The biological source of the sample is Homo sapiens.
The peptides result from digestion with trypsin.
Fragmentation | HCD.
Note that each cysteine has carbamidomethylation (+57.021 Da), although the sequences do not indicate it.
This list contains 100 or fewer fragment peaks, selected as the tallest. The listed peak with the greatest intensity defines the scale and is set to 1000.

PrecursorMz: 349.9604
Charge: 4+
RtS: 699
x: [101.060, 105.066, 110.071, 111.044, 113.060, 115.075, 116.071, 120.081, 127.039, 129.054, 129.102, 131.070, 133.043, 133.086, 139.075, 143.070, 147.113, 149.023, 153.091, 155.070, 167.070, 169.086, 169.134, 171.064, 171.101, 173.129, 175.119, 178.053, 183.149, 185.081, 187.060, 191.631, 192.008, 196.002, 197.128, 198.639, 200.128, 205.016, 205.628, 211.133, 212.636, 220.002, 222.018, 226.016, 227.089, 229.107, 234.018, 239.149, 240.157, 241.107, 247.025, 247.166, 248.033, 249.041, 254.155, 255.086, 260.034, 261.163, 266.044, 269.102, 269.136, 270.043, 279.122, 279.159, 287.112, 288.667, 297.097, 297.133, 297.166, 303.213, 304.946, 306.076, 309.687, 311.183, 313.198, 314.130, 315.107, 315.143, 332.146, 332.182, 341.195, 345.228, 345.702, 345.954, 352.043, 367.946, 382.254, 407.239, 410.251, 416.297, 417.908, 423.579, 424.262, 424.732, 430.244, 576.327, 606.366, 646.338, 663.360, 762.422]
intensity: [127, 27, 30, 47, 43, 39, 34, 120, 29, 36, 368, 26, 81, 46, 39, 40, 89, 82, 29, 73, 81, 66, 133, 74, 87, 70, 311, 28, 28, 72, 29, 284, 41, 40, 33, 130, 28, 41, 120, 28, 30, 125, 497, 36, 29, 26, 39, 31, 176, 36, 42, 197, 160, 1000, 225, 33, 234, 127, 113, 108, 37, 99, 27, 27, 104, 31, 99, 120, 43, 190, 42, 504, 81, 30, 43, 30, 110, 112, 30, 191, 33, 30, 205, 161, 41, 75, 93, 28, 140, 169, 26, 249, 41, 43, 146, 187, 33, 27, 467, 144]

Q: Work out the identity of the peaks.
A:
y5	663.360
y1	175.119
y11 3+	423.579
precursor-NH3 4+	345.702
y5 2+	332.182
y2	303.213
y4	576.327
y3	416.297
precursor-NH3 4+ M+1	345.954
y7 2+	430.244
y6	762.422
int(VRGP)	410.251
b5-NH3 2+	261.163
C(cam) immonium	133.043
b6-NH3 2+	309.687
int(VRG)	313.198
b4-NH3	424.262
y4 2+	288.667
int(RGP)	311.183
b4-NH3 2+	212.636
y5-NH3	646.338

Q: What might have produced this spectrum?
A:
#1 KVRGPPVSCIKR (confidence 99%)